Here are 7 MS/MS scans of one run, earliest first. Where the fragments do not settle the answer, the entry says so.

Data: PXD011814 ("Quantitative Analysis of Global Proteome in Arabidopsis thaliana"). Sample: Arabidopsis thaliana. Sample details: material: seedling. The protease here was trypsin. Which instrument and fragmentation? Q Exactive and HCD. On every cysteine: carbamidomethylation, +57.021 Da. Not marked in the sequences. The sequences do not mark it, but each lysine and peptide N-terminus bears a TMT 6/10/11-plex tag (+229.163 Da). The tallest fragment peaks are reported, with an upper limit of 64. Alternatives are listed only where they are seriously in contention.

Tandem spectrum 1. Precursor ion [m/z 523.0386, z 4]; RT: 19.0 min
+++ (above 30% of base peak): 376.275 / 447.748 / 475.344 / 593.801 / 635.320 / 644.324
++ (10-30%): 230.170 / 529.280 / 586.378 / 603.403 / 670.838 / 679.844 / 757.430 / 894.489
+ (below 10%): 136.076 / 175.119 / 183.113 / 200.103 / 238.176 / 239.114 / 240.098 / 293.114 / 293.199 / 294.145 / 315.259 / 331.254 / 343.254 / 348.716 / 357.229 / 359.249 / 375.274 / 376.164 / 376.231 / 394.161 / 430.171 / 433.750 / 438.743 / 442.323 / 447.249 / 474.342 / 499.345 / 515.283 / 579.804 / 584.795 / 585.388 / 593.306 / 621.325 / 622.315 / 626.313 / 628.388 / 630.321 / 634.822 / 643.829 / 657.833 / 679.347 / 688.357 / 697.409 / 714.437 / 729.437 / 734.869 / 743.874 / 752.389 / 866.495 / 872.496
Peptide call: IVGEEHYETAQQVK
Assignment confidence: near certain
Marked peaks:
376.28,y1
475.34,y2
238.18,y2++
603.40,y3
343.25,b1
442.32,b2
499.35,b3
628.39,b4
757.43,b5
894.49,b6
447.75,b6++
529.28,b7++
593.80,b8++
644.32,b9++
679.84,b10++
743.87,b11++
359.25,y1-NH3
585.39,y3-H2O
586.38,y3-NH3
714.44,y4-NH3
438.74,b6-H2O++
584.80,b8-H2O++
635.32,b9-H2O++
670.84,b10-H2O++
734.87,b11-H2O++
315.26,a1
729.44,a5
866.50,a6
200.10,int(AQ)
293.11,int(YE)
394.16,int(YET)
430.17,int(EHY)
136.08,Y immonium
230.17,whole tag

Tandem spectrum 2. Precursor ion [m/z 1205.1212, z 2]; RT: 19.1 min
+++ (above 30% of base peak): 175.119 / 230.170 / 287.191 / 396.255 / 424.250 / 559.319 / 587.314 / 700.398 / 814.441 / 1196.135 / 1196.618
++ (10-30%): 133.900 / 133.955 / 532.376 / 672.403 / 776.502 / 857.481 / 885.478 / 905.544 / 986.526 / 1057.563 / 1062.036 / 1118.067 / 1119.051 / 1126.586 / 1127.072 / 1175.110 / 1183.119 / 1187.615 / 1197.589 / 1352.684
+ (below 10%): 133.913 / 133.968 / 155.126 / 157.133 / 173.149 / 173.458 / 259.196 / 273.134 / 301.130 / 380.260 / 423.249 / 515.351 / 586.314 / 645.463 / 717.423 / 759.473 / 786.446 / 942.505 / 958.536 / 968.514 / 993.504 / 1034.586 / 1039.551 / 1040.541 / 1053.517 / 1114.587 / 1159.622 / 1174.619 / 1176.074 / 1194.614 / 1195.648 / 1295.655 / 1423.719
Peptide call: GHYLNATAGTCEEMIKR
Assignment confidence: toss-up
Next best: GHYLNATAGTCEEMLKR, toss-up
Marked peaks (first sequence):
175.12,y1
532.38,y2
645.46,y3
776.50,y4
905.54,y5
1034.59,y6
1194.61,y7
1295.66,y8
1352.68,y9
1423.72,y10
993.50,y15++
1062.04,y16++
287.19,b1
424.25,b2
587.31,b3
700.40,b4
814.44,b5
885.48,b6
986.53,b7
1057.56,b8
1114.59,b9
1118.07,b16++
515.35,y2-NH3
759.47,y4-NH3
1053.52,y16-NH3++
968.51,b7-H2O
1039.55,b8-H2O
1040.54,b8-NH3
259.20,a1
396.26,a2
559.32,a3
672.40,a4
786.45,a5
857.48,a6
958.54,a7
1196.62,parent-NH3++
273.13,int(HY-CO)
301.13,int(HY)
230.17,whole tag

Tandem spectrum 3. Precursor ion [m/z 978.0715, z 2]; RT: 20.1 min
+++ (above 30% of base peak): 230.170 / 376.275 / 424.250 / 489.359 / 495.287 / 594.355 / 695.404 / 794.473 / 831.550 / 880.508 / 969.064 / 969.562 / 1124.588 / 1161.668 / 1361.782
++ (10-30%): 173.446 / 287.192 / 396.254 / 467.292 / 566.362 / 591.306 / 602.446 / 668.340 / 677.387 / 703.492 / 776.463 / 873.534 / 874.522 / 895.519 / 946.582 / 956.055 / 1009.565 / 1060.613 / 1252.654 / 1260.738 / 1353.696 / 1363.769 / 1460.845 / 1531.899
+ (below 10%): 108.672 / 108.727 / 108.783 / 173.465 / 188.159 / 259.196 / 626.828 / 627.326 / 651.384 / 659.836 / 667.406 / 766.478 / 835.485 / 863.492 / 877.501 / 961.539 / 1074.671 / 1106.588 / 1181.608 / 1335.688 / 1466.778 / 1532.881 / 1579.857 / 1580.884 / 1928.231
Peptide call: GHAVTVTNDGATILK
Assignment confidence: near certain
Marked peaks:
376.28,y1
489.36,y2
602.45,y3
703.49,y4
831.55,y6
946.58,y7
1060.61,y8
1161.67,y9
1260.74,y10
1361.78,y11
1460.85,y12
1531.90,y13
287.19,b1
424.25,b2
495.29,b3
594.36,b4
695.40,b5
794.47,b6
895.52,b7
1009.57,b8
1124.59,b9
1181.61,b10
591.31,b10++
1252.65,b11
626.83,b11++
1353.70,b12
1466.78,b13
1579.86,b14
677.39,b5-H2O
776.46,b6-H2O
877.50,b7-H2O
1106.59,b9-H2O
1335.69,b12-H2O
668.34,b12-H2O++
259.20,a1
396.25,a2
467.29,a3
566.36,a4
667.41,a5
766.48,a6
969.06,parent-H2O++
969.56,parent-NH3++
230.17,whole tag
627.33,b11++ isotope

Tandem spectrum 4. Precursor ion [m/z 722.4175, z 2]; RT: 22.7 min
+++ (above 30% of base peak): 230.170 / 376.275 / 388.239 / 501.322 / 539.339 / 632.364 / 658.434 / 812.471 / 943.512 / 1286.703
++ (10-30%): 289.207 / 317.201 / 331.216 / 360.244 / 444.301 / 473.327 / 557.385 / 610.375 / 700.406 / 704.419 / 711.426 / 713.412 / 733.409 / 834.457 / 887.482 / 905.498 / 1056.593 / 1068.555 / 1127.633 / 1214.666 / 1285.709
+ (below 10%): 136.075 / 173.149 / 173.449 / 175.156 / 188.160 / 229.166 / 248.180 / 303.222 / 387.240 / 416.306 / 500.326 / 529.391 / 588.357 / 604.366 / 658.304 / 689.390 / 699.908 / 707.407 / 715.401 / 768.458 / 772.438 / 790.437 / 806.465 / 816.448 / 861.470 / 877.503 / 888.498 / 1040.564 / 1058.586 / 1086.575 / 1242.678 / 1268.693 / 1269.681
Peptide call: SALMTTAYK
Assignment confidence: near certain
Marked peaks:
376.28,y1
539.34,y2
610.38,y3
711.43,y4
812.47,y5
943.51,y6
1056.59,y7
1127.63,y8
317.20,b1
388.24,b2
501.32,b3
632.36,b4
733.41,b5
834.46,b6
905.50,b7
1068.56,b8
715.40,b5-H2O
816.45,b6-H2O
887.48,b7-H2O
289.21,a1
360.24,a2
473.33,a3
604.37,a4
806.47,a6
877.50,a7
1040.56,a8
713.41,parent-H2O++
136.08,Y immonium
230.17,whole tag

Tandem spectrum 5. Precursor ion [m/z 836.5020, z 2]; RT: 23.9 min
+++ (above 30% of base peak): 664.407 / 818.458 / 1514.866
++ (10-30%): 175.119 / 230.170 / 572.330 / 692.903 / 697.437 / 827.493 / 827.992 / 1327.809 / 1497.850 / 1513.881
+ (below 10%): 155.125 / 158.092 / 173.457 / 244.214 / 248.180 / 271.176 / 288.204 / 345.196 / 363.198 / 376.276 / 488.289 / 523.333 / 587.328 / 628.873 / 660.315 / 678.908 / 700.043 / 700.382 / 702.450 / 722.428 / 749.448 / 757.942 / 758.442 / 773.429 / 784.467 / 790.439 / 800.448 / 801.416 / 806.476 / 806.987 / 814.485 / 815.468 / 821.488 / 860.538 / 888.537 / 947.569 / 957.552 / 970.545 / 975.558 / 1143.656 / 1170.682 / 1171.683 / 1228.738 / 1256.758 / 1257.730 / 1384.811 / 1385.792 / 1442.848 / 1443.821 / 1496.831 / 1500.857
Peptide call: DKWSPALQIR
Assignment confidence: near certain
Marked peaks:
175.12,y1
288.20,y2
697.44,y6
784.47,y7
970.55,y8
1327.81,y9
664.41,y9++
345.20,b1
702.45,b2
888.54,b3
975.56,b4
1143.66,b6
572.33,b6++
1256.76,b7
628.87,b7++
1384.81,b8
692.90,b8++
749.45,b9++
158.09,y1-NH3
271.18,y2-NH3
957.55,b4-H2O
860.54,a3
947.57,a4
1228.74,a7
827.49,parent-H2O++
827.99,parent-NH3++
230.17,whole tag

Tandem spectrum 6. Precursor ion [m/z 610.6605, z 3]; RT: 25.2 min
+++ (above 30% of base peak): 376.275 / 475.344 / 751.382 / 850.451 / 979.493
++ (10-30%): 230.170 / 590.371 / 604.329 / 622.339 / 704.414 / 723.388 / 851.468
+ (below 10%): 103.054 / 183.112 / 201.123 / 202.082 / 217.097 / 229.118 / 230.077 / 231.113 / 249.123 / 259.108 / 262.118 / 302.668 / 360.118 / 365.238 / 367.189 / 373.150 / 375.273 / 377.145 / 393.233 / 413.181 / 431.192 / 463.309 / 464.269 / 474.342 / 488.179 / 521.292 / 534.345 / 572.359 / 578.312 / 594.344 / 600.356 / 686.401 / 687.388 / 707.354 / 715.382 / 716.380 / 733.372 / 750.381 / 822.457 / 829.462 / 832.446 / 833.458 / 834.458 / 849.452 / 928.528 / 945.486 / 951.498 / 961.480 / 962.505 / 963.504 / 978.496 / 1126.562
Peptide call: YAGTEVEFNDVK
Assignment confidence: near certain
Marked peaks:
376.28,y1
475.34,y2
590.37,y3
704.41,y4
393.23,b1
464.27,b2
521.29,b3
622.34,b4
751.38,b5
850.45,b6
979.49,b7
1126.56,b8
572.36,y3-H2O
686.40,y4-H2O
687.39,y4-NH3
834.46,y5-NH3
962.51,y6-H2O
963.50,y6-NH3
604.33,b4-H2O
733.37,b5-H2O
832.45,b6-H2O
961.48,b7-H2O
365.24,a1
594.34,a4
723.39,a5
822.46,a6
951.50,a7
201.12,int(EV-CO)
202.08,int(ND-CO)
229.12,int(EV)
230.08,int(ND)
262.12,int(FN)
377.15,int(FND)
230.17,whole tag

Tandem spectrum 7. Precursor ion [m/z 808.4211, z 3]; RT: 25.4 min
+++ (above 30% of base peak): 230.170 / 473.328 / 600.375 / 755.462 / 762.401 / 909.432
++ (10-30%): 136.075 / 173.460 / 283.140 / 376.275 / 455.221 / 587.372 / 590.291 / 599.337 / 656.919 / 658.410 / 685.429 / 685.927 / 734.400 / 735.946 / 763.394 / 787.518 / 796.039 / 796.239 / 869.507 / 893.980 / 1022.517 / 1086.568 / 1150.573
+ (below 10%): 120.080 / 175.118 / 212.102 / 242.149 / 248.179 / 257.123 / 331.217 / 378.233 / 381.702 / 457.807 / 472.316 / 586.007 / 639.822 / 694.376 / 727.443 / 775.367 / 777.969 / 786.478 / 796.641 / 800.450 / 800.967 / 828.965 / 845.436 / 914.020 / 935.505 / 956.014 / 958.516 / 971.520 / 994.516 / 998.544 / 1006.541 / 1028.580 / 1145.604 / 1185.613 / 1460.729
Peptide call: TPNGYM[Oxidation]LQQFENPANPK
Assignment confidence: near certain
Marked peaks:
376.28,y1
473.33,y2
587.37,y3
658.41,y4
755.46,y5
378.23,y5++
869.51,y6
998.54,y7
1145.60,y8
331.22,b1
599.34,b4
762.40,b5
909.43,b6
1022.52,b7
1150.57,b8
845.44,b6-CH4SO
958.52,b7-CH4SO
734.40,a5
994.52,a7
212.10,int(PN)
242.15,int(LQ)
257.12,int(QQ)
283.14,int(NPA)
120.08,F immonium
136.08,Y immonium
230.17,whole tag